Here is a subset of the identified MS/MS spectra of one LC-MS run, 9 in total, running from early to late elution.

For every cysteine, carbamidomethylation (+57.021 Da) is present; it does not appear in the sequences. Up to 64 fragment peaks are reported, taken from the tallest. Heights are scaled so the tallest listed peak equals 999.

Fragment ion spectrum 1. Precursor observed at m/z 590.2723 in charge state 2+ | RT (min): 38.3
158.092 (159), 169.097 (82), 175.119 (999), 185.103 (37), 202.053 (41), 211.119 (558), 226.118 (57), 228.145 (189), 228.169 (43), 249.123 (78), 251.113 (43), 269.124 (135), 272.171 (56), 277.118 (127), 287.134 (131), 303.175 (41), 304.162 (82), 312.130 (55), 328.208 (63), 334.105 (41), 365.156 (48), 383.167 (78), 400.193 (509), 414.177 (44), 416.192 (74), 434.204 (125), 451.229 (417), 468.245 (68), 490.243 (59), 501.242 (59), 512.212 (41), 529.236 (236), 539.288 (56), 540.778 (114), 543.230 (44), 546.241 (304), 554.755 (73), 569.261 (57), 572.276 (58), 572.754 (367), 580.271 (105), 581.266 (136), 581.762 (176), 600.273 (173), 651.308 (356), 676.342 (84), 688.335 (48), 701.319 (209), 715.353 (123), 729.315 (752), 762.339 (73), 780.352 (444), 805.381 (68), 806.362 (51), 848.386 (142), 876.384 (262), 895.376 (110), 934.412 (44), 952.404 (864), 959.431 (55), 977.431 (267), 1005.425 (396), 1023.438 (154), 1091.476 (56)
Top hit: ARGDEAEFER
Probability correct: 0.99
From protein: Serine--tRNA ligase (serS, Q5LR07) | Protein positions: 63-72 | Protein's organism: Ruegeria pomeroyi
Fragment annotation:
158.092 159 y1-NH3
169.097 82 ?
175.119 999 y1
185.103 37 ?
202.053 41 ?
211.119 558 b2-NH3
226.118 57 ?
228.145 189 b2
228.169 43 ?
249.123 78 internal-EF-CO
251.113 43 ?
269.124 135 ?
272.171 56 ?
277.118 127 internal-EF
287.134 131 y2-NH3
303.175 41 ?
304.162 82 y2
312.130 55 ?
328.208 63 ?
334.105 41 ?
365.156 48 ?
383.167 78 b4-NH3
400.193 509 b4
414.177 44 ?
416.192 74 ?
434.204 125 y3-NH3
451.229 417 y3
468.245 68 ?
490.243 59 ?
501.242 59 a5
512.212 41 b5-NH3
529.236 236 b5
539.288 56 ?
540.778 114 ?
543.230 44 ?
546.241 304 y9-NH3++
554.755 73 y9++
569.261 57 ?
572.276 58 a6
572.754 367 ?
580.271 105 y4
581.266 136 precursor-H2O++
581.762 176 precursor-NH3++
600.273 173 b6
651.308 356 y5
676.342 84 ?
688.335 48 ?
701.319 209 a7
715.353 123 ?
729.315 752 b7
762.339 73 y6-H2O
780.352 444 y6
805.381 68 ?
806.362 51 ?
848.386 142 a8
876.384 262 b8
895.376 110 y7
934.412 44 ?
952.404 864 y8
959.431 55 ?
977.431 267 a9
1005.425 396 b9
1023.438 154 ?
1091.476 56 y9-NH3

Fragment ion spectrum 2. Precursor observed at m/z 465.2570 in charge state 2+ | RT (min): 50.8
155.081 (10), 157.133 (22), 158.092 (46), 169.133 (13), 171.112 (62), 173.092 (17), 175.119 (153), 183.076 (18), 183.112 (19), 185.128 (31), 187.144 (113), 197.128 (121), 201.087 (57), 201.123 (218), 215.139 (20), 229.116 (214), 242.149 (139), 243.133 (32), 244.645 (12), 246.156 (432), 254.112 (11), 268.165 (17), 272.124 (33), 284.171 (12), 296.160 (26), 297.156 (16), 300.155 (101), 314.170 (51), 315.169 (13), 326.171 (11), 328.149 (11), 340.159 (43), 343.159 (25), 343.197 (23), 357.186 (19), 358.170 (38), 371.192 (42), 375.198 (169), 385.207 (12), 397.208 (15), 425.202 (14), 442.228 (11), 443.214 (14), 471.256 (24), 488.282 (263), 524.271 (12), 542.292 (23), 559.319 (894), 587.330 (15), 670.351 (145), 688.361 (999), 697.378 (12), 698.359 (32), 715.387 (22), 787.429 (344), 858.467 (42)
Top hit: AAVEALEAR
Probability correct: 0.99
From protein: Large ribosomal subunit protein uL4 (rplD, Q5LLU7) | Protein positions: 195-203 | Protein's organism: Ruegeria pomeroyi
Fragment annotation:
155.081 10 ?
157.133 22 internal-AL-CO
158.092 46 y1-NH3
169.133 13 ?
171.112 62 internal-AV
173.092 17 internal-EA-CO
175.119 153 y1
183.076 18 internal-EA-H2O
183.112 19 ?
185.128 31 internal-AL
187.144 113 ?
197.128 121 ?
201.087 57 internal-EA
201.123 218 internal-VE-CO
215.139 20 internal-LE-CO
229.116 214 internal-VE
242.149 139 b3
243.133 32 internal-LE
244.645 12 y4++
246.156 432 y2
254.112 11 ?
268.165 17 ?
272.124 33 ?
284.171 12 ?
296.160 26 internal-EAL-H2O
297.156 16 ?
300.155 101 internal-AVE
314.170 51 internal-EAL
315.169 13 ?
326.171 11 ?
328.149 11 ?
340.159 43 ?
343.159 25 ?
343.197 23 a4
357.186 19 y3-H2O
358.170 38 y3-NH3
371.192 42 b4
375.198 169 y3
385.207 12 internal-ALEA
397.208 15 ?
425.202 14 ?
442.228 11 b5
443.214 14 internal-EALE
471.256 24 y4-NH3
488.282 263 y4
524.271 12 ?
542.292 23 y5-NH3
559.319 894 y5
587.330 15 ?
670.351 145 y6-H2O
688.361 999 y6
697.378 12 ?
698.359 32 ?
715.387 22 ?
787.429 344 y7
858.467 42 y8

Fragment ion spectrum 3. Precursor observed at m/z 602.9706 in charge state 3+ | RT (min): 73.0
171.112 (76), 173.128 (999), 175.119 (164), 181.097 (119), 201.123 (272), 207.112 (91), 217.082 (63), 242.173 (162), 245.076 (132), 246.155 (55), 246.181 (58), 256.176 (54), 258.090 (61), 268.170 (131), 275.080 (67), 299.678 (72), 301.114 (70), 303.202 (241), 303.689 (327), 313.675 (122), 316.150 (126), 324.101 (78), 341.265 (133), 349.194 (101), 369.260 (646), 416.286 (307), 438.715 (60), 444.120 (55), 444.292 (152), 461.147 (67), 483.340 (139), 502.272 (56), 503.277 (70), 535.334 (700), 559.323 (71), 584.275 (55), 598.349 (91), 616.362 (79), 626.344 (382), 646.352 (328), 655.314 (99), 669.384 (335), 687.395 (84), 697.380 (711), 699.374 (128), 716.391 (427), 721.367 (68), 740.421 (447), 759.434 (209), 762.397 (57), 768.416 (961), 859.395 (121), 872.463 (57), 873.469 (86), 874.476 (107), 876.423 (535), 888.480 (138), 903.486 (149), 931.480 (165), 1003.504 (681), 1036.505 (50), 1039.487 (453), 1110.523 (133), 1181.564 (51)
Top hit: RVLPCAAYCNGELGVK
Probability correct: 0.99
From protein: Malate dehydrogenase (mdh, Q5LXE1) | Protein positions: 252-267 | Protein's organism: Ruegeria pomeroyi
Fragment annotation:
171.112 76 internal-LG
173.128 999 ?
175.119 164 ?
181.097 119 ?
201.123 272 ?
207.112 91 ?
217.082 63 ?
242.173 162 ?
245.076 132 ?
246.155 55 ?
246.181 58 y2
256.176 54 b2
258.090 61 internal-PC
268.170 131 ?
275.080 67 internal-CN
299.678 72 ?
301.114 70 internal-NGE
303.202 241 y3
303.689 327 ?
313.675 122 b5++
316.150 126 ?
324.101 78 internal-YC
341.265 133 a3
349.194 101 b6++
369.260 646 b3
416.286 307 y4
438.715 60 y8++
444.120 55 ?
444.292 152 ?
461.147 67 internal-CNGE
483.340 139 ?
502.272 56 ?
503.277 70 ?
535.334 700 ?
559.323 71 ?
584.275 55 ?
598.349 91 a5
616.362 79 ?
626.344 382 b5
646.352 328 ?
655.314 99 ?
669.384 335 a6
687.395 84 ?
697.380 711 b6
699.374 128 ?
716.391 427 y7
721.367 68 ?
740.421 447 a7
759.434 209 ?
762.397 57 ?
768.416 961 b7
859.395 121 y8-NH3
872.463 57 ?
873.469 86 ?
874.476 107 ?
876.423 535 y8
888.480 138 ?
903.486 149 a8
931.480 165 b8
1003.504 681 ?
1036.505 50 ?
1039.487 453 y9
1110.523 133 y10
1181.564 51 y11

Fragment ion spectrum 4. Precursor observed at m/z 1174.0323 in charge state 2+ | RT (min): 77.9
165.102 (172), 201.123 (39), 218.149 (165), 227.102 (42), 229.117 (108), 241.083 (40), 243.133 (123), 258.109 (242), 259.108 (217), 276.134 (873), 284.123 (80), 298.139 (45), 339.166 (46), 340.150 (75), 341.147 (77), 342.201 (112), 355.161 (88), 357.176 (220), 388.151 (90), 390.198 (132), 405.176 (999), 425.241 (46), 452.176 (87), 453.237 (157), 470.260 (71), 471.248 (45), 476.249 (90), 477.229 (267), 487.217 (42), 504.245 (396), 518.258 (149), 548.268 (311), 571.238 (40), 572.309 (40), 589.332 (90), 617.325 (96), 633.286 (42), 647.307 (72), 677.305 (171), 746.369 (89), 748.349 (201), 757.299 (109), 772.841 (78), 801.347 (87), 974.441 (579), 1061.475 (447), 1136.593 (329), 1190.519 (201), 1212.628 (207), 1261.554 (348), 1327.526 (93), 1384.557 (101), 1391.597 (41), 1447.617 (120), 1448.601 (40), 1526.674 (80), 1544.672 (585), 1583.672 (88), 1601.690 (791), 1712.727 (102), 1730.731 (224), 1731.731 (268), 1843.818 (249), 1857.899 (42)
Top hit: FQEVLEGPGEAESPEAEASGDAK
Probability correct: 0.99
From protein: Carbon monoxide dehydrogenase operon G protein (coxG, Q5LT97) | Protein positions: 141-163 | Protein's organism: Ruegeria pomeroyi
Fragment annotation:
165.102 172 ?
201.123 39 y2-NH3
218.149 165 y2
227.102 42 internal-PE
229.117 108 internal-EV
241.083 40 ?
243.133 123 internal-LE
258.109 242 internal-QE
259.108 217 b2-NH3
276.134 873 b2
284.123 80 internal-EGP
298.139 45 internal-PEA
339.166 46 internal-QEV-H2O
340.150 75 ?
341.147 77 internal-EGPG
342.201 112 internal-EVL
355.161 88 internal-PGEA
357.176 220 internal-QEV
388.151 90 b3-NH3
390.198 132 y4
405.176 999 b3
425.241 46 ?
452.176 87 ?
453.237 157 ?
470.260 71 internal-QEVL
471.248 45 internal-EVLE
476.249 90 a4
477.229 267 y5
487.217 42 b4-NH3
504.245 396 b4
518.258 149 ?
548.268 311 y6
571.238 40 internal-PGEAES
572.309 40 ?
589.332 90 a5
617.325 96 b5
633.286 42 ?
647.307 72 ?
677.305 171 y7
746.369 89 b6
748.349 201 y8
757.299 109 ?
772.841 78 y16++
801.347 87 y17++
974.441 579 y10
1061.475 447 y11
1136.593 329 ?
1190.519 201 y12
1212.628 207 ?
1261.554 348 y13
1327.526 93 ?
1384.557 101 ?
1391.597 41 ?
1447.617 120 y15
1448.601 40 ?
1526.674 80 ?
1544.672 585 y16
1583.672 88 y17-H2O
1601.690 791 y17
1712.727 102 y18-H2O
1730.731 224 y18
1731.731 268 y18 13C
1843.818 249 y19
1857.899 42 ?

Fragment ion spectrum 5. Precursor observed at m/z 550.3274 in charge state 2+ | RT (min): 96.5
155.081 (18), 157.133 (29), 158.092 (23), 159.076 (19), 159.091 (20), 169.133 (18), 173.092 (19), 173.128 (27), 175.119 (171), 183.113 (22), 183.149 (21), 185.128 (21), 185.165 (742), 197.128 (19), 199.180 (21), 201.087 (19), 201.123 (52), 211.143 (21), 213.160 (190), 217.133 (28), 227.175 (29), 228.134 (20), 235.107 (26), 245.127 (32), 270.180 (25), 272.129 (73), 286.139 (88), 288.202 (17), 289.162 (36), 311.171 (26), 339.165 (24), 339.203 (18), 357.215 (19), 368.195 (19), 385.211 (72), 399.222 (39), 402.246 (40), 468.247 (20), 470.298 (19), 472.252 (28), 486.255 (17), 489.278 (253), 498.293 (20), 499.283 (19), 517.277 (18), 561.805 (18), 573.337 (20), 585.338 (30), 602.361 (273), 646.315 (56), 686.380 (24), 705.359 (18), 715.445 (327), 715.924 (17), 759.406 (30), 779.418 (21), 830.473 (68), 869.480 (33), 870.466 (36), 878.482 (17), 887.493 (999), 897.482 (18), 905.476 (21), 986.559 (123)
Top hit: LVGDLLSLNR
Probability correct: 0.99
From protein: histidine kinase (SPO1947, Q5LS23) | Protein positions: 172-181 | Protein's organism: Ruegeria pomeroyi
Fragment annotation:
155.081 18 ?
157.133 29 ?
158.092 23 y1-NH3
159.076 19 ?
159.091 20 ?
169.133 18 ?
173.092 19 ?
173.128 27 internal-LS-CO
175.119 171 y1
183.113 22 internal-LS-H2O
183.149 21 ?
185.128 21 ?
185.165 742 a2
197.128 19 ?
199.180 21 internal-LL-CO
201.087 19 ?
201.123 52 internal-LS
211.143 21 ?
213.160 190 b2
217.133 28 ?
227.175 29 internal-LL
228.134 20 internal-LN
235.107 26 ?
245.127 32 ?
270.180 25 b3
272.129 73 ?
286.139 88 internal-GDL
288.202 17 ?
289.162 36 y2
311.171 26 ?
339.165 24 ?
339.203 18 ?
357.215 19 a4
368.195 19 ?
385.211 72 b4
399.222 39 internal-GDLL
402.246 40 y3
468.247 20 ?
470.298 19 a5
472.252 28 y4-NH3
486.255 17 ?
489.278 253 y4
498.293 20 b5
499.283 19 ?
517.277 18 ?
561.805 18 ?
573.337 20 ?
585.338 30 y5-NH3
602.361 273 y5
646.315 56 ?
686.380 24 ?
705.359 18 ?
715.445 327 y6
715.924 17 ?
759.406 30 ?
779.418 21 ?
830.473 68 y7
869.480 33 y8-H2O
870.466 36 y8-NH3
878.482 17 ?
887.493 999 y8
897.482 18 ?
905.476 21 ?
986.559 123 y9

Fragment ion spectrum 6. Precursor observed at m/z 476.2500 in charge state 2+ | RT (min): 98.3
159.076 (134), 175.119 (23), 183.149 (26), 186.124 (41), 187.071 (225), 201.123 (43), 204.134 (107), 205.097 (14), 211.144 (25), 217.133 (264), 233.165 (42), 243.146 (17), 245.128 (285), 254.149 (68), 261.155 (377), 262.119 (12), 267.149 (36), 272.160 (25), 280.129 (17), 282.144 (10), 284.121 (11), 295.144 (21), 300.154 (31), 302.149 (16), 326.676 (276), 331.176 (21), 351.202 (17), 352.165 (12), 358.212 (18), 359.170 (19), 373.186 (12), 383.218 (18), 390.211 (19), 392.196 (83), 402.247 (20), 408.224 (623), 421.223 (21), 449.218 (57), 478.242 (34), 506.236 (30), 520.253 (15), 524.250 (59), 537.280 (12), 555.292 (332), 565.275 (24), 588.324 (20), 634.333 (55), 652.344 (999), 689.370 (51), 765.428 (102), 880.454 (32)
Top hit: ADLPFFGGK
Probability correct: 0.99
From protein: Isoleucine--tRNA ligase (ileS, Q5LNR7) | Protein positions: 387-395 | Protein's organism: Ruegeria pomeroyi
Fragment annotation:
159.076 134 a2
175.119 23 ?
183.149 26 internal-LP-CO
186.124 41 y2-H2O
187.071 225 b2
201.123 43 ?
204.134 107 y2
205.097 14 internal-FG
211.144 25 internal-LP
217.133 264 internal-PF-CO
233.165 42 ?
243.146 17 y3-H2O
245.128 285 internal-PF
254.149 68 ?
261.155 377 y3
262.119 12 internal-FGG
267.149 36 internal-FF-CO
272.160 25 a3
280.129 17 ?
282.144 10 b3-H2O
284.121 11 ?
295.144 21 internal-FF
300.154 31 b3
302.149 16 ?
326.676 276 y6++
331.176 21 ?
351.202 17 ?
352.165 12 internal-FFG
358.212 18 internal-LPF
359.170 19 ?
373.186 12 ?
383.218 18 y7++
390.211 19 y4-H2O
392.196 83 internal-PFF
402.247 20 ?
408.224 623 y4
421.223 21 ?
449.218 57 internal-PFFG
478.242 34 ?
506.236 30 internal-PFFGG
520.253 15 ?
524.250 59 ?
537.280 12 ?
555.292 332 y5
565.275 24 ?
588.324 20 ?
634.333 55 ?
652.344 999 y6
689.370 51 ?
765.428 102 y7
880.454 32 y8

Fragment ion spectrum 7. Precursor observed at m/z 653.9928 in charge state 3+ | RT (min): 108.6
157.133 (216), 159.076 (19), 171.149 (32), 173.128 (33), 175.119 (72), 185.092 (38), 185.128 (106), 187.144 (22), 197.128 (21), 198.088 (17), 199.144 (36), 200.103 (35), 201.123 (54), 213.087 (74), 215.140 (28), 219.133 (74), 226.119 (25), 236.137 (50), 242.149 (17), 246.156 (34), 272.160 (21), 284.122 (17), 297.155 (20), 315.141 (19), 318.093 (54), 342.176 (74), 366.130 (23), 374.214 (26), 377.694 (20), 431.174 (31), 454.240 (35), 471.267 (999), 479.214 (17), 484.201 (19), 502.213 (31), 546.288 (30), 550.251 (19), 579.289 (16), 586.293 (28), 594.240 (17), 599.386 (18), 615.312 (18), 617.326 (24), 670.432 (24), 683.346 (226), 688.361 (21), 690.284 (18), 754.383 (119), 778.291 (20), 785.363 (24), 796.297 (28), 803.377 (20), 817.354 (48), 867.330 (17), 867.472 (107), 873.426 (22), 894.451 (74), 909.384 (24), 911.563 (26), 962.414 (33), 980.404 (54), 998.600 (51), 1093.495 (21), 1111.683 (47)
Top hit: AISDDLSDYIIAPDPGAAR
Probability correct: 0.99
From protein: Sulfur carrier protein FdhD (fdhD, Q5LX92) | Protein positions: 2-20 | Protein's organism: Ruegeria pomeroyi
Fragment annotation:
157.133 216 a2
159.076 19 ?
171.149 32 ?
173.128 33 internal-IS-CO
175.119 72 y1
185.092 38 internal-PD-CO
185.128 106 b2
187.144 22 ?
197.128 21 ?
198.088 17 ?
199.144 36 ?
200.103 35 internal-GAA
201.123 54 internal-IS
213.087 74 internal-PD
215.140 28 ?
219.133 74 ?
226.119 25 internal-PGA
236.137 50 y5++
242.149 17 ?
246.156 34 y2
272.160 21 b3
284.122 17 internal-APD
297.155 20 internal-PGAA
315.141 19 ?
318.093 54 internal-SDD
342.176 74 y7++
366.130 23 internal-SDY
374.214 26 y4
377.694 20 y8++
431.174 31 internal-ISDD
454.240 35 y5-NH3
471.267 999 y5
479.214 17 internal-LSDY
484.201 19 b5-H2O
502.213 31 b5
546.288 30 ?
550.251 19 ?
579.289 16 ?
586.293 28 y6
594.240 17 ?
599.386 18 ?
615.312 18 ?
617.326 24 ?
670.432 24 ?
683.346 226 y7
688.361 21 ?
690.284 18 ?
754.383 119 y8
778.291 20 ?
785.363 24 ?
796.297 28 ?
803.377 20 ?
817.354 48 b8
867.330 17 ?
867.472 107 y9
873.426 22 ?
894.451 74 ?
909.384 24 ?
911.563 26 ?
962.414 33 b9-H2O
980.404 54 ?
998.600 51 ?
1093.495 21 b10
1111.683 47 ?
Further peaks fit a co-eluting peptide: ALGDVTVLAAGASAAAAGEAAAK/3 at m/z 652.68, with 242.149: b3; 546.288: y6; 617.326: y7; 688.361: y8

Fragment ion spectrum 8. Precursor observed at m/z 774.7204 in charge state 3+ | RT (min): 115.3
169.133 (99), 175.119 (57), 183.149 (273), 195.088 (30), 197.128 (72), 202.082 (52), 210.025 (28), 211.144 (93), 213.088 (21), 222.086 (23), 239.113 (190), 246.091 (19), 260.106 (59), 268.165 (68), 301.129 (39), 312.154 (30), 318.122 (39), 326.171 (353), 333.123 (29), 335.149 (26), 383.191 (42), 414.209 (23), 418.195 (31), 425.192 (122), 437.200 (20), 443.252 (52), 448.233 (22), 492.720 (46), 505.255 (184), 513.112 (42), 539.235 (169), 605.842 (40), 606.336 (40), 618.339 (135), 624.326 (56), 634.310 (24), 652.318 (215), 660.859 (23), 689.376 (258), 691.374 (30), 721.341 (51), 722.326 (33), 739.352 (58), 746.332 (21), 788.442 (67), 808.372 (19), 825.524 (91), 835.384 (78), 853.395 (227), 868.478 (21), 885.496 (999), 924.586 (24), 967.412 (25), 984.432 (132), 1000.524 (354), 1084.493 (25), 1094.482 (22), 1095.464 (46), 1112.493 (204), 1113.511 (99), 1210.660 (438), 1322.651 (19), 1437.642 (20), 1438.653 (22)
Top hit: THWNISNMQPIDPVALGLCR
Probability correct: 0.99
From protein: Cytoplasmic protein (SPO3566, Q5LMJ7) | Protein positions: 140-159 | Protein's organism: Ruegeria pomeroyi
Fragment annotation:
169.133 99 internal-PV-CO
175.119 57 y1
183.149 273 internal-PI-CO
195.088 30 ?
197.128 72 internal-PV
202.082 52 internal-SN
210.025 28 ?
211.144 93 internal-PI
213.088 21 internal-DP
222.086 23 ?
239.113 190 b2
246.091 19 internal-NM
260.106 59 internal-MQ
268.165 68 internal-PVA
301.129 39 internal-WN
312.154 30 internal-DPV
318.122 39 y2-NH3
326.171 353 internal-PID
333.123 29 internal-SNM
335.149 26 y2
383.191 42 internal-DPVA
414.209 23 ?
418.195 31 b7-H2O++
425.192 122 b3
437.200 20 ?
443.252 52 y8++
448.233 22 y3
492.720 46 b8++
505.255 184 y4
513.112 42 ?
539.235 169 b4
605.842 40 ?
606.336 40 ?
618.339 135 y5
624.326 56 a5
634.310 24 b5-H2O
652.318 215 b5
660.859 23 y12-H2O++
689.376 258 y6
691.374 30 ?
721.341 51 b6-H2O
722.326 33 b6-NH3
739.352 58 b6
746.332 21 ?
788.442 67 y7
808.372 19 ?
825.524 91 ?
835.384 78 b7-H2O
853.395 227 b7
868.478 21 y8-NH3
885.496 999 y8
924.586 24 ?
967.412 25 b8-NH3
984.432 132 b8
1000.524 354 y9
1084.493 25 a9
1094.482 22 b9-H2O
1095.464 46 b9-NH3
1112.493 204 b9
1113.511 99 ?
1210.660 438 y11
1322.651 19 ?
1437.642 20 ?
1438.653 22 ?

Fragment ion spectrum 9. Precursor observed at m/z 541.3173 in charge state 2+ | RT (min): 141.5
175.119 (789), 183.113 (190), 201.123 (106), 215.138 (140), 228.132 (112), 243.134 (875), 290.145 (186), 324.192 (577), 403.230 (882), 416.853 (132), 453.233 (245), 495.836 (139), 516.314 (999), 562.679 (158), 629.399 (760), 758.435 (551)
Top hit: (pyro)-QVLELLLDR
Probability correct: 0.99
From protein: ATP phosphoribosyltransferase (SPO0669, Q5LVN1) | Protein positions: 219-227 | Protein's organism: Ruegeria pomeroyi
Fragment annotation:
175.119 789 y1
183.113 190 a2
201.123 106 ?
215.138 140 internal-LE-CO
228.132 112 ?
243.134 875 internal-LE
290.145 186 y2
324.192 577 b3
403.230 882 y3
416.853 132 ?
453.233 245 b4
495.836 139 ?
516.314 999 y4
562.679 158 ?
629.399 760 y5
758.435 551 y6

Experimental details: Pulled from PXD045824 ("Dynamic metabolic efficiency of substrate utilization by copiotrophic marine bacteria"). The study's record names Alteromonas macleodii and Ruegeria pomeroyi DSS-3. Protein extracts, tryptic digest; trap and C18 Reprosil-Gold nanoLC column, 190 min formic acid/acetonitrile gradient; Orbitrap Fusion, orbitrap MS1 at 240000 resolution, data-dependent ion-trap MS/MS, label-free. Conditions of this sample: strain: DSS-3; material: cells; medium: acetate. Digest: trypsin. For these measurements the instrument was Orbitrap Fusion.